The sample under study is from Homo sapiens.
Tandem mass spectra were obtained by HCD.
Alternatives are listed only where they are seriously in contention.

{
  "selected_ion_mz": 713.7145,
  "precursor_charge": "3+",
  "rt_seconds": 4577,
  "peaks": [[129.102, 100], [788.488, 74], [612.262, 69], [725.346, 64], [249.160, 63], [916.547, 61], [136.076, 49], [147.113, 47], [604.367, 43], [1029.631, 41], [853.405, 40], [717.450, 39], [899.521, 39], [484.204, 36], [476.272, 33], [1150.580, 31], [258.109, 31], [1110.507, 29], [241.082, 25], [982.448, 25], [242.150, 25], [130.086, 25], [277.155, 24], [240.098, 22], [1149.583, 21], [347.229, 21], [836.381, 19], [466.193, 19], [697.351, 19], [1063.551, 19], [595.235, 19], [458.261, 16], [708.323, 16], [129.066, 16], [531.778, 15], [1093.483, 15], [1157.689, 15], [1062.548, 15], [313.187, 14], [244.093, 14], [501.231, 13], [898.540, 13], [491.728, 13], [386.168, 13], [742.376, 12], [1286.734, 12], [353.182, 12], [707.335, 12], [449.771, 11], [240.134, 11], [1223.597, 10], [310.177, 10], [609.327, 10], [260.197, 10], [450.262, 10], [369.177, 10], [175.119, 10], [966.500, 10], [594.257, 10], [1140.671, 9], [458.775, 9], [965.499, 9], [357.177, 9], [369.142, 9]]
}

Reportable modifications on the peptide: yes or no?
Yes; cyclisation to pyroglutamate on the N-terminus.

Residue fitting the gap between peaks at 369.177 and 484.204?
The interval measures 115.027 and matches aspartate (D), residue mass 115.027.

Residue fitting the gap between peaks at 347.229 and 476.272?
The gap equals 129.043 and corresponds to glutamate (E), which has a residue mass of 129.043.

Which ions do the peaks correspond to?
mz,ion
147.113,y1 +K
260.197,y2 +L
347.229,y3 +S
476.272,y4 +E
604.367,y5 +K
717.450,y6 +L
788.488,y7 +A
916.547,y8 +Q
458.775,y8 2+
1029.631,y9 +L
1157.689,y10 +Q
1286.734,y11 +E
241.082,b2 +(pyro)-QE
369.177,b3 +K
484.204,b4 +D
612.262,b5 +Q
725.346,b6 +L
853.405,b7 +Q
982.448,b8 +E
491.728,b8 2+
1110.507,b9 +Q
1223.597,b10 +L
129.102,y1-H2O
130.086,y1-NH3
458.261,y4-H2O
898.540,y8-H2O
899.521,y8-NH3
449.771,y8-H2O 2+
450.262,y8-NH3 2+
1140.671,y10-NH3
466.193,b4-H2O
594.257,b5-H2O
595.235,b5-NH3
707.335,b6-H2O
708.323,b6-NH3
836.381,b7-NH3
1093.483,b9-NH3
697.351,a6
240.098,internal QE-H2O
242.150,internal QL
244.093,internal DQ
258.109,internal QE
313.187,internal LQA
357.177,internal DQL
386.168,internal QEQ
501.231,internal EKDQ

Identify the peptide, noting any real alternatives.
#1 (pyro)-QEKDQLQEQLQALKESLK: confident

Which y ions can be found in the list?
y1, y2, y3, y4, y5, y6, y7, y8, y9, y10 and y11.

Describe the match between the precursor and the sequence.
The theoretical value, m/z 713.7146, yields a relative error of -0.1 ppm.